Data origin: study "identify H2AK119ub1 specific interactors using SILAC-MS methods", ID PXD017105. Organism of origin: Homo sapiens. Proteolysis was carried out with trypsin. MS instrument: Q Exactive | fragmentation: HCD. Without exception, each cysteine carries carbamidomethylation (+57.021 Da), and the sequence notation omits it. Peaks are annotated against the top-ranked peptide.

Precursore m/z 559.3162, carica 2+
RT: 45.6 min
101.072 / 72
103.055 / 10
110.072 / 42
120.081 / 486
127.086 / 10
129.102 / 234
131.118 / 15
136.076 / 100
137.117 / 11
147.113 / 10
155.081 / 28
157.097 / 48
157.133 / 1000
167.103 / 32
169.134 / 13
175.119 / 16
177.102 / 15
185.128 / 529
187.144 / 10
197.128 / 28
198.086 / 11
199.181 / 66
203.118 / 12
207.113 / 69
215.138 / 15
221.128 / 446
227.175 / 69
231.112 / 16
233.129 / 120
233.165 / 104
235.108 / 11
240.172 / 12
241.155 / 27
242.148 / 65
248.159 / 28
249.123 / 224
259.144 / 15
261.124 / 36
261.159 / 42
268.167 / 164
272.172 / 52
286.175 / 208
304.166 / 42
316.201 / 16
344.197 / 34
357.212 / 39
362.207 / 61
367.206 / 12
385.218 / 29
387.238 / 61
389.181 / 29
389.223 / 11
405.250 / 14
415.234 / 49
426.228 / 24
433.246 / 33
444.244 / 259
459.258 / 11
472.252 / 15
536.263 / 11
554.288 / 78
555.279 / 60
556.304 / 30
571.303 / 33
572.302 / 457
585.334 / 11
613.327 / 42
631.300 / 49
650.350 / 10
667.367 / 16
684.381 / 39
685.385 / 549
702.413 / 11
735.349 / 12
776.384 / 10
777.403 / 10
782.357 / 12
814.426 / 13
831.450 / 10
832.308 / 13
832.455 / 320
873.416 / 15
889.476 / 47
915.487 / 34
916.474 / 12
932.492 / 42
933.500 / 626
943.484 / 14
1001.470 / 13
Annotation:
- 357.212: y_3
- 444.244: y_4
- 572.302: y_5
- 685.385: y_6
- 185.128: b_2
- 286.175: b_3
- 433.246: b_4
- 832.455: b_8
- 933.500: b_9
- 426.228: y_4-H2O
- 554.288: y_5-H2O
- 555.279: y_5-NH3
- 268.167: b_3-H2O
- 415.234: b_4-H2O
- 915.487: b_9-H2O
- 916.474: b_9-NH3
- 157.133: a_2
- 405.250: a_4
- 187.144: internal IT-CO
- 197.128: internal IT-H2O
- 215.138: internal IT
- 221.128: internal TF-CO
- 231.112: internal TF-H2O
- 233.165: internal FL-CO
- 242.148: internal LQ
- 249.123: internal TF
- 261.159: internal FL
- 344.197: internal ITF-H2O
- 362.207: internal ITF
- 101.072: imm(Q)
- 120.081: imm(F)
Possible identities:
1) AITFLQSATR(+10.01) (firm, 99%)
Chemical formula: C43[13C]6H82N10[15N]4O15; Calculated monoisotopic mass: 1116.6167 Da; Mass error: +1.0 ppm; Backbone bonds with an ion: 8 of 9